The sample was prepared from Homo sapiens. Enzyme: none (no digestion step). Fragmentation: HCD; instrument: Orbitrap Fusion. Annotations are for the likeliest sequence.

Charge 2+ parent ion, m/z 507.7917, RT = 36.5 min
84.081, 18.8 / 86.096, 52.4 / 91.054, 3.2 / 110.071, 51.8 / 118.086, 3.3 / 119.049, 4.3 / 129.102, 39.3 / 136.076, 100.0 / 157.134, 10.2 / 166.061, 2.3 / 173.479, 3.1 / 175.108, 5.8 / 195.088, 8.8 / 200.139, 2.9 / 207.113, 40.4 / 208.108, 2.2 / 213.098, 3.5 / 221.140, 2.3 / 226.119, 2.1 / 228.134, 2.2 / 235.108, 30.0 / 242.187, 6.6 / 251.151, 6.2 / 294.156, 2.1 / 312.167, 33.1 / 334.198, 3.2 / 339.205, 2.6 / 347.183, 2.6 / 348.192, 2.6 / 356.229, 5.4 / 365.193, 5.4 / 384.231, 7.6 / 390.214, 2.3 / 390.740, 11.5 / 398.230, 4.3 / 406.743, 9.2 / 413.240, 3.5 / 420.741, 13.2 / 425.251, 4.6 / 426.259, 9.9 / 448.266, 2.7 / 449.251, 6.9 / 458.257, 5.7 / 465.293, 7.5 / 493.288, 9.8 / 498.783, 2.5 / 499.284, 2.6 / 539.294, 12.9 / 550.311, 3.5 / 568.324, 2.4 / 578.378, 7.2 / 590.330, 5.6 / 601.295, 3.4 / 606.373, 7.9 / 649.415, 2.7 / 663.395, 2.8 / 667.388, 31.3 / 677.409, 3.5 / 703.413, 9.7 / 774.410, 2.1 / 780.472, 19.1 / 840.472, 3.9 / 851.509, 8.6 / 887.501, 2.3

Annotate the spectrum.
  118.09 y1
  175.11 y2
  312.17 y3
  425.25 y4
  539.29 y5
  667.39 y6
  334.20 y6 2+
  780.47 y7
  390.74 y7 2+
  851.51 y8
  426.26 y8 2+
  235.11 b2
  348.19 b3
  590.33 b5
  703.41 b6
  840.47 b7
  420.74 b7 2+
  449.25 b8 2+
  294.16 y3-H2O
  207.11 a2
  498.78 precursor-H2O 2+
  195.09 internal-HG
  200.14 internal-NI-CO
  228.13 internal-NI
  242.19 internal-IK
  251.15 internal-IH
  356.23 internal-IKN
  365.19 internal-NIH
  493.29 internal-KNIH
  84.08 imm(K-NH3)
  86.10 imm(L/I)
  110.07 imm(H)
  136.08 imm(Y)
  499.28 precursor-H2O 2+ iso1

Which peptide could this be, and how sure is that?
YAIKNIHGV
Certainty: 99%

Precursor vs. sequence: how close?
Taking 507.7902 as the calculated m/z, the error equals +3.0 ppm.

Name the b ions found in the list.
b2, b3, b5, b6, b7 and b8.